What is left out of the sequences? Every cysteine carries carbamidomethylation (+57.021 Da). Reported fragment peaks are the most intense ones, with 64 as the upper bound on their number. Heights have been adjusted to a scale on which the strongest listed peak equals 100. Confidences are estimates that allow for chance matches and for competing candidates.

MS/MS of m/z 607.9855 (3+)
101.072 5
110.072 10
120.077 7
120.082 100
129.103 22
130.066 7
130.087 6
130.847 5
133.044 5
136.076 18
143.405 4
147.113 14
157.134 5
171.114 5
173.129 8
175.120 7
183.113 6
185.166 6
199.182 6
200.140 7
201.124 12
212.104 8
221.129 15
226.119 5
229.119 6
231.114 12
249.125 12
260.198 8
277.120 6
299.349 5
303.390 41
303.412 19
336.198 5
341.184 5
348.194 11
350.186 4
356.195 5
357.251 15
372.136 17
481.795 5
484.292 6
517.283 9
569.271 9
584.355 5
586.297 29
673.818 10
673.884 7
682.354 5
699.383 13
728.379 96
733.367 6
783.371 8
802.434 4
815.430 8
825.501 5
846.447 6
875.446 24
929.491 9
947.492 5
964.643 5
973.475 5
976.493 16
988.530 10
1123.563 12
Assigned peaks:
147.113: y(1)
260.198: y(2)
357.251: y(3)
517.283: y(4)
728.379: y(6)
875.446: y(7)
976.493: y(8)
1123.563: y(9)
586.297: b(6)
699.383: b(7)
846.447: b(8)
947.492: b(9)
129.103: y(1)-H2O
130.087: y(1)-NH3
249.125: b(5)-H2O^2
569.271: b(6)-NH3
682.354: b(7)-NH3
341.184: b(7)-H2O^2
929.491: b(9)-H2O
212.104: PN internal
356.195: GNAI internal
372.136: PNC internal
120.082: immonium F
133.044: immonium C(cam)
Ranking:
1) TNKGNAIFTFPNCPIK - 99%
Molecular formula: C82H128N22O23S; Precursor error: +5.7 ppm; Source protein: Sulfide:quinone oxidoreductase, mitochondrial (Sqor, Q9VZF6); Position in protein: 187-202; Observed mass: 1820.935 Da; Residues whose order the peaks leave open: T1-A6, P11-N12

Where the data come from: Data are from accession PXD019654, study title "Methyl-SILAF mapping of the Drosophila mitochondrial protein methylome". The sample comes from Drosophila melanogaster. Digestion of the proteins employed trypsin. Dissociation method: HCD.